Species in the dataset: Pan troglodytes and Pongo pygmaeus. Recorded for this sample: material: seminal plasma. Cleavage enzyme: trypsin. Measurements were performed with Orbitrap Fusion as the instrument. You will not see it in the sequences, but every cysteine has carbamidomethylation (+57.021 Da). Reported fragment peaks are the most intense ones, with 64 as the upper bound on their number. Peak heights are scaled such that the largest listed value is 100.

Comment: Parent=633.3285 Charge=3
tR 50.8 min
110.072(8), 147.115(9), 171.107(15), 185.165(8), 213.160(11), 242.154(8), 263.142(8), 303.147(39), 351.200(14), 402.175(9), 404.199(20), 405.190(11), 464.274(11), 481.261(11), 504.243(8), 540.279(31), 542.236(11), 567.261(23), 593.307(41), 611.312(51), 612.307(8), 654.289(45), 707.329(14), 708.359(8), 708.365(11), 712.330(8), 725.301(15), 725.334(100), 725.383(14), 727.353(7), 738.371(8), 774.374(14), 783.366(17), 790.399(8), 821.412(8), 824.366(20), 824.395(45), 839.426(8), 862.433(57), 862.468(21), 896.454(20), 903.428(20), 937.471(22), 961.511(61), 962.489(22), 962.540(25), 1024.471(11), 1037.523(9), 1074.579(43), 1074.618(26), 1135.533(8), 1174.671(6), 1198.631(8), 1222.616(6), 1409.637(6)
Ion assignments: {"303.147": "y2 +HF", "404.199": "y3 +T", "567.261": "y4 +Y", "654.289": "y5 +S", "725.334": "y6 +A", "824.395": "y7 +V", "937.471": "y8 +L", "540.279": "b5", "611.312": "b6 +A", "708.365": "b7 +P", "862.433": "b9 +PG", "961.511": "b10 +V", "481.261": "b10 2+", "1074.579": "b11 +L", "839.426": "y16-H2O 2+", "593.307": "b6-H2O", "185.165": "internal VL-CO", "213.160": "internal VL", "402.175": "internal YTH", "110.072": "H immonium"}
Leading candidate: TTIHSAPPGVLVASYTHF - high
Modifications: none
Molecular formula: C88H132N22O25
Monoisotopic mass: 1896.9734 Da
Explained intensity: 60%
Cleavage: one end was not made by the enzyme
Stretches of unproven order: T1-S5, P8-G9, H17-F18